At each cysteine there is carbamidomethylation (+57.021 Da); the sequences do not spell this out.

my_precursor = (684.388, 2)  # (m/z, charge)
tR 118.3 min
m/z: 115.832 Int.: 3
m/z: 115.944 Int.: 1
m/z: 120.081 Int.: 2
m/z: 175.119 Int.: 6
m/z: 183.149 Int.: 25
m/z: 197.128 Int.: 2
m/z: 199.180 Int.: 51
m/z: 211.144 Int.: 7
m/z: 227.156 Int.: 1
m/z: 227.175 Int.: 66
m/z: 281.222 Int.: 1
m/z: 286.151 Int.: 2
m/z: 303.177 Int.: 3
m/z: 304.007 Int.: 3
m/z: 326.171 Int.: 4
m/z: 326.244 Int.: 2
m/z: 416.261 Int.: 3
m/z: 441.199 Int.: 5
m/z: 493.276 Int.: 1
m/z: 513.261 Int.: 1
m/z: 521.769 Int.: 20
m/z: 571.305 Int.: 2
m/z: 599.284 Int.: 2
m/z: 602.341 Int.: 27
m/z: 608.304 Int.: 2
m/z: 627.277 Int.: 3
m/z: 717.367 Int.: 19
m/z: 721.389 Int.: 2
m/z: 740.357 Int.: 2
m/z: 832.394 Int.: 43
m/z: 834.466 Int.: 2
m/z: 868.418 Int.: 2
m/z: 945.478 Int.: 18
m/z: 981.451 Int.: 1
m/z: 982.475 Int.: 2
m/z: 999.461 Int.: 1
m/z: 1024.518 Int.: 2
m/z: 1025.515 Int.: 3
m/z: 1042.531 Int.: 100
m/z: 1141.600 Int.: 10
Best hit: LLVPIDDWLQR
Posterior probability: 99%
Alternative assignments: none close
Elemental formula: C64H102N16O17 | Theoretical neutral mass: 1366.7609 Da | Matched intensity: 94% | Bonds covered: 9 of 10 | Protein's organism: Helicobacter cinaedi | Neutral mass: 1366.761 Da | Stretches of unproven order: none
Ion assignments:
175.12  y1
183.15  internal-PI-CO
197.13  internal-VP
199.18  a2
211.14  internal-PI
227.18  b2
286.15  y2-NH3
303.18  y2
326.17  internal-PID
326.24  b3
416.26  y3
441.20  internal-PIDD
513.26  y8-NH3(2+)
521.77  y8(2+)
571.31  y9(2+)
602.34  y4
627.28  internal-PIDDW
717.37  y5
740.36  internal-PIDDWL
832.39  y6
945.48  y7
1024.52  y8-H2O
1042.53  y8
1141.60  y9

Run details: Biological source: Helicobacter cinaedi CCUG 18818 = ATCC BAA-847. Bacterial cells lysed in SDS/urea, reduced with DTT, alkylated with iodoacetamide, trypsin digested, StageTip desalted; nanoLC on 50 cm C18 column, Q Exactive HF-X DDA top-15 HCD; Mascot and X! Tandem search. The digest was prepared with trypsin.